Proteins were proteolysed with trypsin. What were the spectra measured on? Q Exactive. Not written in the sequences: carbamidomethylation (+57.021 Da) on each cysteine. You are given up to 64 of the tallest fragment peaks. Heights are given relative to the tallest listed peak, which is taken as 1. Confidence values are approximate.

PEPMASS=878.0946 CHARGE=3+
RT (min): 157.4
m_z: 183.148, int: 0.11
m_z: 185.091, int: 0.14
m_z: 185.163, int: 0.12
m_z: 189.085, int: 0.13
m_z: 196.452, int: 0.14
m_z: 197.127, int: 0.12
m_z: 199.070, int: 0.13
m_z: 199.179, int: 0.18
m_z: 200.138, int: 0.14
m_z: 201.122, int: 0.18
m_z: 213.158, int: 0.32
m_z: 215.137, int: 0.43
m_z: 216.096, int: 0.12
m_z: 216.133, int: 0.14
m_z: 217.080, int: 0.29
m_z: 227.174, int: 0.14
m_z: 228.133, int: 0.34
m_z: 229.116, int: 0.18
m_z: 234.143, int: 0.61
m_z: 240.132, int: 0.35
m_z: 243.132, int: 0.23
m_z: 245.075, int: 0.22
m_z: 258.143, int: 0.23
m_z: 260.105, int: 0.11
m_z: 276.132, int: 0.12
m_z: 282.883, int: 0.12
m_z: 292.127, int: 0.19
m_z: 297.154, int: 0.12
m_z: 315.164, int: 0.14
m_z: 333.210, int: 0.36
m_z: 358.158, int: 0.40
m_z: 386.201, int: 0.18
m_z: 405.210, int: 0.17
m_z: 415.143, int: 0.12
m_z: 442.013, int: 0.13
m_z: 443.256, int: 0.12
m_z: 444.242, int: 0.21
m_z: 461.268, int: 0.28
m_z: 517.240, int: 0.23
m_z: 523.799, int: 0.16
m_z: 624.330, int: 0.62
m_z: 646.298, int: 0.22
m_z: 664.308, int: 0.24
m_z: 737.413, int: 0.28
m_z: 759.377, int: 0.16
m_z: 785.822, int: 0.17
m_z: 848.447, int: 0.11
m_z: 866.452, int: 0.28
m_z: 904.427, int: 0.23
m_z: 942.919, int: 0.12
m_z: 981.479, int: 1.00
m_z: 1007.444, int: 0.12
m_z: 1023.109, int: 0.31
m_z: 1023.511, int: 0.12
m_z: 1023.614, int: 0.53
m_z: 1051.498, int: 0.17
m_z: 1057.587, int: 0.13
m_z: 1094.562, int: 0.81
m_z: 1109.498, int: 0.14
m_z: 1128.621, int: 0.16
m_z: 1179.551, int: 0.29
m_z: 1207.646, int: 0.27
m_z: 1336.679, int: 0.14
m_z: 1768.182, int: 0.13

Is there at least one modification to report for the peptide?
Modifications to report: none.

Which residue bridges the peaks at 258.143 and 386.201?
For a gap of 128.058, the match is glutamine (Q), with residue mass 128.059.

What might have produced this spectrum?
ASVQMFIDDTTSEILDELYQVSK, secure

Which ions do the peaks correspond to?
| m/z | ion |
|---|---|
| 189.085 | internal TS |
| 199.070 | internal DT-H2O |
| 199.179 | internal IL-CO |
| 200.138 | internal VQ-CO |
| 201.122 | internal ID-CO |
| 215.137 | internal EI-CO |
| 216.133 | y2-H2O |
| 217.080 | internal DT |
| 227.174 | internal IL |
| 228.133 | internal VQ |
| 229.116 | internal ID |
| 234.143 | y2 |
| 240.132 | b3-H2O |
| 243.132 | internal EI |
| 245.075 | internal DE |
| 258.143 | b3 |
| 260.105 | internal QM |
| 292.127 | internal YQ |
| 297.154 | internal SVQ-H2O |
| 315.164 | internal SVQ |
| 333.210 | y3 |
| 358.158 | internal LDE |
| 386.201 | b4 |
| 405.210 | internal LYQ |
| 443.256 | y4-H2O |
| 444.242 | y4-NH3 |
| 461.268 | y4 |
| 517.240 | b5 |
| 624.330 | y5 |
| 646.298 | b6-H2O |
| 664.308 | b6 |
| 737.413 | y6 |
| 759.377 | b7-H2O |
| 848.447 | y7-H2O |
| 866.452 | y7 |
| 981.479 | y8 |
| 1007.444 | b9 |
| 1094.562 | y9 |
| 1179.551 | y20-NH3^2+ |
| 1207.646 | y10 |
| 1336.679 | y11 |

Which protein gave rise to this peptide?
Tumor necrosis factor, alpha-induced protein 8-like 2b (TNFAIP8L2, A0A671VGQ1), residues 70 to 92.

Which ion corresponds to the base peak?
Assignment for m/z 981.479: y8, i.e. the last 8 residues (DELYQVSK), charge 1+.

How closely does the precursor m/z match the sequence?
Calculated m/z: 878.0948; error: -0.2 ppm.